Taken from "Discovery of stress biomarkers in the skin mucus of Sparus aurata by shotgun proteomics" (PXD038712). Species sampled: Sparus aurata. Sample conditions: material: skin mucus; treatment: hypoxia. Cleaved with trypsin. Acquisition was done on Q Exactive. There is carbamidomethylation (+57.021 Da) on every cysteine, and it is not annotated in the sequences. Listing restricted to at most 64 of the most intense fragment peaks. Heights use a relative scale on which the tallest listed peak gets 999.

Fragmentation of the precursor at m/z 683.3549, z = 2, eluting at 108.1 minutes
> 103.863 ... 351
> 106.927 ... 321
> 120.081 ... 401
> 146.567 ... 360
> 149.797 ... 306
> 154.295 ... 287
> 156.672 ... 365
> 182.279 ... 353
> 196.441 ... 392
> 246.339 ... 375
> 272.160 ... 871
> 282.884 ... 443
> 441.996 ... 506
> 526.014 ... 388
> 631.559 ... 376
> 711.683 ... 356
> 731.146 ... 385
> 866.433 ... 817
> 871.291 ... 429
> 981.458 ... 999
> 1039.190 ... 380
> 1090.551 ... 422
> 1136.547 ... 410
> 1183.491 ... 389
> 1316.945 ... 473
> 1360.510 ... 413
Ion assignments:
866.433 y7
981.458 y8 +D
272.160 b3 +SAL
120.081 imm F
Hits:
1) SALLDSFTNLER	0.90
Chemical formula: C59H96N16O21; Calculated mass: 1364.6936 Da; Precursor mass error: +1.2 ppm; Matched intensity: 27%; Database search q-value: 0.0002; Taxon: Sparus aurata; Measured neutral mass: 1364.695 Da